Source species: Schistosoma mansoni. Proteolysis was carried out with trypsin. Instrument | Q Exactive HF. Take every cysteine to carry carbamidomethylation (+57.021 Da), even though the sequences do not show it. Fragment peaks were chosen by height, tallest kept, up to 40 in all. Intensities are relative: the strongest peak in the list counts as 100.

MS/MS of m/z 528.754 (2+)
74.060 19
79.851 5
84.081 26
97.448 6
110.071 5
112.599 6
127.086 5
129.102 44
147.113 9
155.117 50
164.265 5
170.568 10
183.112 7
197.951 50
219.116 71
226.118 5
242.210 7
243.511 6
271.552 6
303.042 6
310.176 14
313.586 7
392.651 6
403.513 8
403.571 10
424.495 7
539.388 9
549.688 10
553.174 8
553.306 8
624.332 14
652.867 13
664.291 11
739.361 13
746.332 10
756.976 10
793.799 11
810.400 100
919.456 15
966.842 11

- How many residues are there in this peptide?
  The peptide has 9 residues.

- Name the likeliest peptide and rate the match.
  M[Oxidation]VADADKYK
Estimated confidence: almost certain

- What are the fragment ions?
  147.113 y(1); 310.176 y(2); 624.332 y(5); 739.361 y(6); 810.400 y(7); 129.102 y(1)-18; 183.112 b(2)-64; 219.116 a(2); 84.081 immonium K-17